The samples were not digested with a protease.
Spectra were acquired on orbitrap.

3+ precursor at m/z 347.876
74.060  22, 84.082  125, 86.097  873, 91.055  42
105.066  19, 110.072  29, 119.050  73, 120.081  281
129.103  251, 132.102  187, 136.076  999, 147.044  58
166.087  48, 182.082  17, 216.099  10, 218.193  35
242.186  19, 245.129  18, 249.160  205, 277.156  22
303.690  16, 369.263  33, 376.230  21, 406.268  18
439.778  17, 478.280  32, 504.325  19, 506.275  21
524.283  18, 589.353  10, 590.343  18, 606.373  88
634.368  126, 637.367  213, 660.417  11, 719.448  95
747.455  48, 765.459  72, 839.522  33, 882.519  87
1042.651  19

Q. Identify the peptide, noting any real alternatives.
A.
* YLKTRTFL 90%
* YLKSVRYI 5%

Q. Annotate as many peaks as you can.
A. 74.06 (immonium T) | 84.08 (immonium K-NH3) | 86.10 (immonium L/I) | 120.08 (immonium F) | 132.10 (y(1)) | 136.08 (immonium Y) | 242.19 (int LK) | 249.16 (a(2)) | 277.16 (b(2)) | 439.78 (y(7)²⁺) | 506.28 (int TRTF) | 637.37 (y(5)) | 747.46 (y(6)-H2O) | 765.46 (y(6))

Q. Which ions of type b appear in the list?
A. b2.